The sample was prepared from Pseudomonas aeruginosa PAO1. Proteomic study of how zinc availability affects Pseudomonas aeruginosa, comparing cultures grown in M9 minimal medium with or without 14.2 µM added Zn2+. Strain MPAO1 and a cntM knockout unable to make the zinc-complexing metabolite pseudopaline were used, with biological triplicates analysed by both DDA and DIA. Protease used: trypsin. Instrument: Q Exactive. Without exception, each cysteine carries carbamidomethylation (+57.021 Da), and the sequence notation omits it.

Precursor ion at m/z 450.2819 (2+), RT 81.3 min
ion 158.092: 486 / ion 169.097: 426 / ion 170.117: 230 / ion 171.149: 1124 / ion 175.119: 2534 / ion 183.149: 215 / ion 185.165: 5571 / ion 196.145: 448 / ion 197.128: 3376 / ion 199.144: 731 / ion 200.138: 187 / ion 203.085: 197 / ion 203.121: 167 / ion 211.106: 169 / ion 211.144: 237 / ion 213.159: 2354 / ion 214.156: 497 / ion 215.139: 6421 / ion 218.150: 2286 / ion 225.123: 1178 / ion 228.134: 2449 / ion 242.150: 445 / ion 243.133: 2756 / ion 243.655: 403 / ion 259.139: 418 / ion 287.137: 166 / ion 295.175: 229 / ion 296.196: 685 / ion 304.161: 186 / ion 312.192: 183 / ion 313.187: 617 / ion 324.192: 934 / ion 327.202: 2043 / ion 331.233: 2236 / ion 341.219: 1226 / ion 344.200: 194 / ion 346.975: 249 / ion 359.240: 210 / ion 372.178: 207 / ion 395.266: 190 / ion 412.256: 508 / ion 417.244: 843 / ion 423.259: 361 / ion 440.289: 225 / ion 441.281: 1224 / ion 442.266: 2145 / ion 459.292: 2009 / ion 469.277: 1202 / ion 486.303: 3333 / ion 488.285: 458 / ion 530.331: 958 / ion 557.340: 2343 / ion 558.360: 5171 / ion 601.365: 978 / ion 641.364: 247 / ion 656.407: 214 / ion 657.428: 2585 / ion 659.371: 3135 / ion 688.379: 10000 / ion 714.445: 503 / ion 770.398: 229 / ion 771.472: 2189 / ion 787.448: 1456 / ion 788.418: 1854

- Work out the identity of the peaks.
  218.15	y(2) +AK
331.23	y(3) +I
459.29	y(4) +Q
558.36	y(5) +V
657.43	y(6) +V
243.13	b(2) +EL
200.14	y(2)-H2O
441.28	y(4)-H2O
442.27	y(4)-NH3
225.12	b(2)-H2O
324.19	b(3)-H2O
423.26	b(4)-H2O
215.14	a(2)
313.19	internal-QIA
327.20	internal-VVQ
341.22	internal-VQI
412.26	internal-VQIA
440.29	internal-LVVQ

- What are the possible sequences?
  1. ELVVQIAK - 99%
Further peaks fit a co-eluting peptide: KGILELAR/2 at m/z 450.29, with y(1) 175.12, y(3) 359.24, y(4) 488.29, y(5) 601.37, y(6) 714.45, y(7) 771.47